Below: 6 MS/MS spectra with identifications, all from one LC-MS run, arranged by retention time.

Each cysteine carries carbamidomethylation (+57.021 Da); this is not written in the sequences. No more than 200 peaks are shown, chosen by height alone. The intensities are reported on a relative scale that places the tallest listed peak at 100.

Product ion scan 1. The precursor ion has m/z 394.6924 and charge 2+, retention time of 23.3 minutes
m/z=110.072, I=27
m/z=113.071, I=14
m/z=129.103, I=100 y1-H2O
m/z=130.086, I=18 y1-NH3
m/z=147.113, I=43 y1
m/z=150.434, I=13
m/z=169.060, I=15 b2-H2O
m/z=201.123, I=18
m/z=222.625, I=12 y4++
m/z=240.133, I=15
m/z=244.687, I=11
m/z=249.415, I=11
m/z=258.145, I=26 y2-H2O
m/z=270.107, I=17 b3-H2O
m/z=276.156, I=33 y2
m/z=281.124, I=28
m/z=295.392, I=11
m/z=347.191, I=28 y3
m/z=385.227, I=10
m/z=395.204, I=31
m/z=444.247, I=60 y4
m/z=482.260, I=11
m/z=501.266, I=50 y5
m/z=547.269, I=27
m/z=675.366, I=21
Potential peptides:
1. EGTGPAEK 0.95

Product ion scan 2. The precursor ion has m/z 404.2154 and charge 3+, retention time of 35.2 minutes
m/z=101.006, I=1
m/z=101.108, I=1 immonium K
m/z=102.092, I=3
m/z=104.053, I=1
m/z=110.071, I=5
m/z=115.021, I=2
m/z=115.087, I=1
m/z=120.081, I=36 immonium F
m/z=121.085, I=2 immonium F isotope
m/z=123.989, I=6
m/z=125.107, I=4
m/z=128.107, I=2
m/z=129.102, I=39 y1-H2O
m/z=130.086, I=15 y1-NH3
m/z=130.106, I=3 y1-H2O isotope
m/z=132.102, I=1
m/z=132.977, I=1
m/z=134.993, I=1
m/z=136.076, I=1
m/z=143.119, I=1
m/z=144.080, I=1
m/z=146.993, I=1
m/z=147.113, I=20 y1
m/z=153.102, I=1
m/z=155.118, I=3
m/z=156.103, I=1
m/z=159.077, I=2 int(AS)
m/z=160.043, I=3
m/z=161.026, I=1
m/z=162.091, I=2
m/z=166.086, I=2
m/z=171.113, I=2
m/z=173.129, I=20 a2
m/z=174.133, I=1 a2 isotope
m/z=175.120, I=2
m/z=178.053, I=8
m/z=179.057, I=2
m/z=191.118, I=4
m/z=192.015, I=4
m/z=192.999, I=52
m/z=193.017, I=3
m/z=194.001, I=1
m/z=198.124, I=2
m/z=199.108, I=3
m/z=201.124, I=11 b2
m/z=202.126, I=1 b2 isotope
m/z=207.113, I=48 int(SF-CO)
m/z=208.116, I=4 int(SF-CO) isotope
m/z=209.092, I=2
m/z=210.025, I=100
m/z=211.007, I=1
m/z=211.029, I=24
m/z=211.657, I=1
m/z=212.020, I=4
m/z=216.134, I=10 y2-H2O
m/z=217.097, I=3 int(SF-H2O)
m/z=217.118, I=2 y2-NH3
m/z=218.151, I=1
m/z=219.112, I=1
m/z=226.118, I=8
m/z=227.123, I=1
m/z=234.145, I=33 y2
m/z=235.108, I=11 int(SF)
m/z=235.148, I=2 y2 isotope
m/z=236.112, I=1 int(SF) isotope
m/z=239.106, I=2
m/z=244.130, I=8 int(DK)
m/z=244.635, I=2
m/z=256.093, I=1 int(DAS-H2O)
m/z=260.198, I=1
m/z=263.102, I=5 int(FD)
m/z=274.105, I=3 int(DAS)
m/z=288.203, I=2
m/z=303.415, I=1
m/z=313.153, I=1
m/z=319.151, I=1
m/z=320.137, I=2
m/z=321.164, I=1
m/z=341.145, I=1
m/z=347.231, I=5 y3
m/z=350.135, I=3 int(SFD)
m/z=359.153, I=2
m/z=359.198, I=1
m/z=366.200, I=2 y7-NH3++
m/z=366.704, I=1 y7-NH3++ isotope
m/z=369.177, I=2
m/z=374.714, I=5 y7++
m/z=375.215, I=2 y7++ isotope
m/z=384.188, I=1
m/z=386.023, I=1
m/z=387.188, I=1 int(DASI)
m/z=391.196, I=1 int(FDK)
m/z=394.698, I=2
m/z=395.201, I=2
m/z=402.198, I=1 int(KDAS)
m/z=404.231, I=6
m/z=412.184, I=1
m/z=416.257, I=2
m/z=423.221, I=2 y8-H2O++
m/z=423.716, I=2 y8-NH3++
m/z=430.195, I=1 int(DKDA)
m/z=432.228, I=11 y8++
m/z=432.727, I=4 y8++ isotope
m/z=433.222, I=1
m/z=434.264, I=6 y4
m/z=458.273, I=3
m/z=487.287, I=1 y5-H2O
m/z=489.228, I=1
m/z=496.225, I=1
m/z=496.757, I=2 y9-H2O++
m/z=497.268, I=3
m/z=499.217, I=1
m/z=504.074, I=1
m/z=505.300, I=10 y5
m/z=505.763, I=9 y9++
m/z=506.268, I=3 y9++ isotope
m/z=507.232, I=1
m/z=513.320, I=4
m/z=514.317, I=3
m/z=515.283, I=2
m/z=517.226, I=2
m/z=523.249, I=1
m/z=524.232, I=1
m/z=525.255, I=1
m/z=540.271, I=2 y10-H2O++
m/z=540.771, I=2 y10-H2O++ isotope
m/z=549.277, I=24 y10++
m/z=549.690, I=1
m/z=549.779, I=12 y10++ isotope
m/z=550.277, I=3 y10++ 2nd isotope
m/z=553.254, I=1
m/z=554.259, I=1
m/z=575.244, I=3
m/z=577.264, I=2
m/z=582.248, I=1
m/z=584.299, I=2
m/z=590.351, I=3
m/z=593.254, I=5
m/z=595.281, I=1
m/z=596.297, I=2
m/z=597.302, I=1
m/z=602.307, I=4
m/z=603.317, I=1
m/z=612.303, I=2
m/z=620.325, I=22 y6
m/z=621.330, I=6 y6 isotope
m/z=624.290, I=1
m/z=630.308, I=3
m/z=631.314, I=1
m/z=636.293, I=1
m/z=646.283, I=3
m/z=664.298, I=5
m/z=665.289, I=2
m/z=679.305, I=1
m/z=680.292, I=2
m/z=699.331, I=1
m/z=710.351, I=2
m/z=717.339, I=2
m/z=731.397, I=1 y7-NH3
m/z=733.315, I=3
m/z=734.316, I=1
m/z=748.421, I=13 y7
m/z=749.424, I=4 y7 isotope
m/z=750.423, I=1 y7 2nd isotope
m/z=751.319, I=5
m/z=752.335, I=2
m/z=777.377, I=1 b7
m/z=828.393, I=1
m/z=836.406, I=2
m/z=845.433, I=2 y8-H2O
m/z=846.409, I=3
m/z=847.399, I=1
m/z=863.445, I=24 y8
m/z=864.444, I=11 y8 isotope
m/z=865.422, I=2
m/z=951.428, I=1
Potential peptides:
1. LSFDKDASISK 0.99

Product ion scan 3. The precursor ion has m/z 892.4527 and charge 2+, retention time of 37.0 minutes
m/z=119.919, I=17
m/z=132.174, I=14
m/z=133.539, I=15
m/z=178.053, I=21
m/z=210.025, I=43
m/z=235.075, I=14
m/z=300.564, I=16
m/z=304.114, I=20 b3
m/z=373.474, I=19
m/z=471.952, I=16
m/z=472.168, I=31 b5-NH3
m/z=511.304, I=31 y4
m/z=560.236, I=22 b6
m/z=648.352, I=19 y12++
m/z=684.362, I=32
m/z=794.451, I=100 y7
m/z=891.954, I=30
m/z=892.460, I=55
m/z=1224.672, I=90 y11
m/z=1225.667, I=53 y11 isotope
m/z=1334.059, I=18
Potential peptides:
1. STDANAPAYVPSVHVQK 0.90

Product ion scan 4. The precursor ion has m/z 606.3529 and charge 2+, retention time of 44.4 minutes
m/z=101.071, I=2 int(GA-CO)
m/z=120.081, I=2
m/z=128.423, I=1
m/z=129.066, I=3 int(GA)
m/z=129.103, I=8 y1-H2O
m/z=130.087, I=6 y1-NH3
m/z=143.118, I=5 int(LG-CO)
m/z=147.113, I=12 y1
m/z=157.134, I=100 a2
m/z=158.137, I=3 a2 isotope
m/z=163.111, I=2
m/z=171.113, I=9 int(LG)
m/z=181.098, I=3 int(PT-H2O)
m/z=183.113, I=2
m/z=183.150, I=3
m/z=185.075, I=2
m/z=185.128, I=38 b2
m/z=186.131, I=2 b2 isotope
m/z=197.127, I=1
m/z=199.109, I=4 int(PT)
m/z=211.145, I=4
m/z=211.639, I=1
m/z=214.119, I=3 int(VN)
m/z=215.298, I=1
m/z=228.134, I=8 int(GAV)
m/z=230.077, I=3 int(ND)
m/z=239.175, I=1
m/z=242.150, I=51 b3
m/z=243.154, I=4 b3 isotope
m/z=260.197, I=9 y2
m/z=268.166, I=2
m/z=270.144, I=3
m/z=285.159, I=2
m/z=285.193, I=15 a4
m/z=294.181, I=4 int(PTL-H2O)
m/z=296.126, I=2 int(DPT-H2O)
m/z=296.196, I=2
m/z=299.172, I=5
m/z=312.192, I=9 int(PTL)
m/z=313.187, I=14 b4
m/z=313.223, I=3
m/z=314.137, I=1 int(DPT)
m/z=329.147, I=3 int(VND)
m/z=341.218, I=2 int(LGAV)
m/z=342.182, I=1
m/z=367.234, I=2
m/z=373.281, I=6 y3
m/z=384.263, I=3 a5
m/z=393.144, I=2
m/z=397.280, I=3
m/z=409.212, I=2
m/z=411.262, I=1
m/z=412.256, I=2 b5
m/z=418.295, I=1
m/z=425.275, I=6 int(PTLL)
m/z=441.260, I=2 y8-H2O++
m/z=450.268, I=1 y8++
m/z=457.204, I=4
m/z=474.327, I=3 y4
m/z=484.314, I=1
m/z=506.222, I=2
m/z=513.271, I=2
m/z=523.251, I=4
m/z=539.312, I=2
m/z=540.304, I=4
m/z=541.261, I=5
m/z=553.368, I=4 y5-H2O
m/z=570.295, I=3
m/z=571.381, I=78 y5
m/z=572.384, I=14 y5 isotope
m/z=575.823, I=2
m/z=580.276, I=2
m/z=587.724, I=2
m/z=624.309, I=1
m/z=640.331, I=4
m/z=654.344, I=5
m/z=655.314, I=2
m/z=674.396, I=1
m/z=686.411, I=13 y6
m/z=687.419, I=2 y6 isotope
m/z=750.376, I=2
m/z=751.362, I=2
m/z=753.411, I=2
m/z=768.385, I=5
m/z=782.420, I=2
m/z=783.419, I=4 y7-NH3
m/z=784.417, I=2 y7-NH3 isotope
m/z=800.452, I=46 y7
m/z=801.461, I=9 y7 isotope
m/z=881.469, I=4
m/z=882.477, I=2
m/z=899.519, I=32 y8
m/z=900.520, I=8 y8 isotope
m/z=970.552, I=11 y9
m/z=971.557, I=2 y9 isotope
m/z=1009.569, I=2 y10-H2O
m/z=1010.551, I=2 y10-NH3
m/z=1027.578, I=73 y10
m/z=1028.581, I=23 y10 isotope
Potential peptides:
1. ALGAVNDPTLLK 0.99

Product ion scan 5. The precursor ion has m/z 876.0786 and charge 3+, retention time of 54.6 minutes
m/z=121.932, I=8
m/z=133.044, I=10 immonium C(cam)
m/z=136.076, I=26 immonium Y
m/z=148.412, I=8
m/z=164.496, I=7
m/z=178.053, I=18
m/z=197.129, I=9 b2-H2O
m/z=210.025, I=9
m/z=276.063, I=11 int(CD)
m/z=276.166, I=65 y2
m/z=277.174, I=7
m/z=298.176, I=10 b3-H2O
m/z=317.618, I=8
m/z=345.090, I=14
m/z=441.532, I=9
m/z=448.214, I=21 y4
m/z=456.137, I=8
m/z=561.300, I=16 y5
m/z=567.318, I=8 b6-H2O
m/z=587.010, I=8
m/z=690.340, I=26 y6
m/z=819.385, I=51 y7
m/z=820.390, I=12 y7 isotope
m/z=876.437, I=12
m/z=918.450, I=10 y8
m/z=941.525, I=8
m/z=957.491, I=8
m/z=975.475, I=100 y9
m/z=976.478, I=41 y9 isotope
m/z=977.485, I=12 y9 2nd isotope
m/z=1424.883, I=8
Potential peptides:
1. LTTPTAEELGYCDSIGVEELGDTR 0.90

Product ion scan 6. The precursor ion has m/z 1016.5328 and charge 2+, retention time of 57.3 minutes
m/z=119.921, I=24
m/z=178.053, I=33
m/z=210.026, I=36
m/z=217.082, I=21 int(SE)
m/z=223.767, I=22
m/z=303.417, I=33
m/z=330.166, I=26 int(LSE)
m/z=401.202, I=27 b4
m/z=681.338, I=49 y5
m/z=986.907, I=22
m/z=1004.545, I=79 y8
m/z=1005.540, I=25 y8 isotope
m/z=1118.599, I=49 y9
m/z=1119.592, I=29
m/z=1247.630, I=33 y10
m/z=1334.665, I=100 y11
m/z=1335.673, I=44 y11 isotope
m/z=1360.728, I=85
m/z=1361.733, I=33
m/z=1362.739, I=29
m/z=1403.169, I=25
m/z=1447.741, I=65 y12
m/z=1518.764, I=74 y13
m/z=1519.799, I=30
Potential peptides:
1. ALSEIALSENPLLNQYTR 0.90

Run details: Protein cleavage by trypsin. The spectra come from Q Exactive, and fragmentation was by HCD.